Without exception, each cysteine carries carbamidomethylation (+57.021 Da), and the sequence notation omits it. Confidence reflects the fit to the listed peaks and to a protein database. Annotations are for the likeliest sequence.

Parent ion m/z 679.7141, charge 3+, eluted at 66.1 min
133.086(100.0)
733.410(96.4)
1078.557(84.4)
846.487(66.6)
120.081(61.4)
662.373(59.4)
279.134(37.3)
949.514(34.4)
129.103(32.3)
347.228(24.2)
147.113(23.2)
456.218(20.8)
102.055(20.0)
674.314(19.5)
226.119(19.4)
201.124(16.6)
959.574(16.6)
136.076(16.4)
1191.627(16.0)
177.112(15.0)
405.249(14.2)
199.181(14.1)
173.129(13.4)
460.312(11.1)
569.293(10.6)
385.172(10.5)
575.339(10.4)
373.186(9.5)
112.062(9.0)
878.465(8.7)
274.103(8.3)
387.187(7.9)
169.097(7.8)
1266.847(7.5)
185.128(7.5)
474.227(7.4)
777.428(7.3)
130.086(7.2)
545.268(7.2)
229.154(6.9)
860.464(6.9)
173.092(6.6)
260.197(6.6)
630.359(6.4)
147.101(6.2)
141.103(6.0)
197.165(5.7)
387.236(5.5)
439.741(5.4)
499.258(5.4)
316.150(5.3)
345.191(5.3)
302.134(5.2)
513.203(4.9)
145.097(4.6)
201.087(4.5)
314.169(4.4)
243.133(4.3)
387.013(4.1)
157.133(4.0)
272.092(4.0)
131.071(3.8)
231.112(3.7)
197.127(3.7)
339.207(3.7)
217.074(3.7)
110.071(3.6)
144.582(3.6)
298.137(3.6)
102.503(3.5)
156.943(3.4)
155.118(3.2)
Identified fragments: 102.055 imm. E; 120.081 imm. F; 129.103 y1-H2O; 130.086 y1-NH3; 136.076 imm. Y; 141.103 PA-CO internal; 145.097 TA-CO internal; 147.113 y1; 157.133 IA-CO internal; 169.097 PA internal; 173.092 TA internal; 173.129 LS-CO internal; 185.128 IA internal; 201.087 AE internal; 201.124 LS internal; 226.119 PAG internal; 243.133 EI internal; 260.197 y2; 274.103 ASD internal; 298.137 SDL-H2O internal; 302.134 TAE internal; 314.169 AEI internal; 316.150 SDL internal; 347.228 y3; 373.186 PAGF internal; 387.187 IASD internal; 387.236 b3-H2O; 405.249 b3; 439.741 b8^2+; 460.312 y4; 545.268 PAGFTA internal; 575.339 y5; 630.359 b6; 662.373 y6; 733.410 y7; 777.428 b7; 846.487 y8; 860.464 b8-H2O; 878.465 b8; 949.514 b9; 959.574 y9; 1078.557 b10; 1191.627 b11
Match: KYLPAGFTAEIIASDLSLK
Reliability: 0.99
Not ruled out: none
Modifications: none
Calculated monoisotopic mass: 2036.1194 Da
Precursor mass error: +0.5 ppm
Bond coverage: 14 of 18
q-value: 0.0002
Source protein: protein-glutamate O-methyltransferase (cheR, S6A8K1)
Protein positions: 129-147
Observed mass: 2036.120 Da

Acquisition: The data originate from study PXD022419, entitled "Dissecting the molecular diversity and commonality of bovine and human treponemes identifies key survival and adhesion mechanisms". Experimental condition: organism: Treponema pedis; material: cell pellet. Proteolytic enzyme: trypsin. Which instrument? Q Exactive.